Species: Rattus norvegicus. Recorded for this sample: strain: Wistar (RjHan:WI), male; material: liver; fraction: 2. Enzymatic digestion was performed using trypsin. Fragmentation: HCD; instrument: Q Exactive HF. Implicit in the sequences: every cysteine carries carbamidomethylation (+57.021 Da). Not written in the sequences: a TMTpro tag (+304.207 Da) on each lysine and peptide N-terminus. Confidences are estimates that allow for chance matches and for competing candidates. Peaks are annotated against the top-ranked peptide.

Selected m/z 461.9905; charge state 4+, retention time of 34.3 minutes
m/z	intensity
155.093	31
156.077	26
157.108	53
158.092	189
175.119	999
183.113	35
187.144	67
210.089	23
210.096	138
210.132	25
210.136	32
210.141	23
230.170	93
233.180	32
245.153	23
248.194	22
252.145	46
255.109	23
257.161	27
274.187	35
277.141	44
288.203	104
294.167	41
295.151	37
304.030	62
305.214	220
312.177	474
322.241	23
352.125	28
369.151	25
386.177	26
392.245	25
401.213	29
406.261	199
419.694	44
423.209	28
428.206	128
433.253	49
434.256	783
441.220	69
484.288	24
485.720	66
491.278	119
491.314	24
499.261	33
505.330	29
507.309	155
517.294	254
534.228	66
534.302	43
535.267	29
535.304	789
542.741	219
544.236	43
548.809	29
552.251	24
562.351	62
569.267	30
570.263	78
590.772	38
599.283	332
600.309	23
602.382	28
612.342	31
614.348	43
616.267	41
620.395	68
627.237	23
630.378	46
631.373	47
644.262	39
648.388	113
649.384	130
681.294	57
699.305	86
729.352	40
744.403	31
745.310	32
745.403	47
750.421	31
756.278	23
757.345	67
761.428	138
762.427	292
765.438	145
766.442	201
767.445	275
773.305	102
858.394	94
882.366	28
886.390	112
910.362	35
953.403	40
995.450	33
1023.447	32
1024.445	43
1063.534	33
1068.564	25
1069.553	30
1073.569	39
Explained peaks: 175.119 = y1+ +R, 312.177 = y2+ +H, 441.220 = y3+ +E, 570.263 = y4+ +E, 699.305 = y5+ +E, 428.206 = y6++ +R, 485.720 = y7++ +D, 542.741 = y8++ +N, 599.283 = y9++ +L, 434.256 = b1+ +E, 535.304 = b2+ +T, 648.388 = b3+ +I, 157.108 = y1-H2O+, 158.092 = y1-NH3+, 294.167 = y2-H2O+, 295.151 = y2-NH3+, 423.209 = y3-H2O+, 552.251 = y4-H2O+, 681.294 = y5-H2O+, 419.694 = y6-NH3++, 953.403 = y7-NH3+, 534.228 = y8-NH3++, 590.772 = y9-NH3++, 517.294 = b2-H2O+, 630.378 = b3-H2O+, 406.261 = a1+, 507.309 = a2+, 620.395 = a3+, 386.177 = int NDR, 499.261 = int LNDR, 544.236 = int REEE, 305.214 = tag ion
Call: ETILNDREEEHR [almost certain, 99%]
Theoretical neutral mass: 1843.9349 Da
Mass error: -1.1 ppm
Share of listed intensity explained: 60%
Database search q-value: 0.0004